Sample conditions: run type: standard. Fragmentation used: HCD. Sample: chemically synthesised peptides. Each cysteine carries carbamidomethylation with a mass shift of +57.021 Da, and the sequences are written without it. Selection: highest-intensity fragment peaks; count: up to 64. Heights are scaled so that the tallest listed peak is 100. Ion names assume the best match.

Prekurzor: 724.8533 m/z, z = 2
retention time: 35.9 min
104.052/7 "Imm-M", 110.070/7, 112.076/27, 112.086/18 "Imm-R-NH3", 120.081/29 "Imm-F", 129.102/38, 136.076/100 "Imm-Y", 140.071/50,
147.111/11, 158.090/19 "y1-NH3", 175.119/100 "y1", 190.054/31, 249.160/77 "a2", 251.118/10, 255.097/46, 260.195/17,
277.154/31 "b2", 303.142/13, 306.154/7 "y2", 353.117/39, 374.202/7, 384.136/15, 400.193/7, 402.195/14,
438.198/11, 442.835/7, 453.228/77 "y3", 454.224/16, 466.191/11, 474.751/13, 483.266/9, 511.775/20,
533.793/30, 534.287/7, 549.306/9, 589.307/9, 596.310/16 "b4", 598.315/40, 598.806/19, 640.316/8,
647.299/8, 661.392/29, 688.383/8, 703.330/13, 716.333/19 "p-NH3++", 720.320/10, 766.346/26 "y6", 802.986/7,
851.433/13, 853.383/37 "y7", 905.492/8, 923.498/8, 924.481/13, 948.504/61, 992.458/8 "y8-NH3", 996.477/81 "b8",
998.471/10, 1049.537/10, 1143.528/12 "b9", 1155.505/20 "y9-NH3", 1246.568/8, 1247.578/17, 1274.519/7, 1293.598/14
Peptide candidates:
* YLYRSPTDFMR 99%
Molecular formula: C66H97N17O18S; Theoretical neutral mass: 1447.6918 Da; Error: +0.2 ppm; Explained intensity: 46%; Cleavages seen: 6 of 10; Observed mass: 1447.692 Da; Stretches of unproven order: Y1-L2, Y3-R4, P6-D8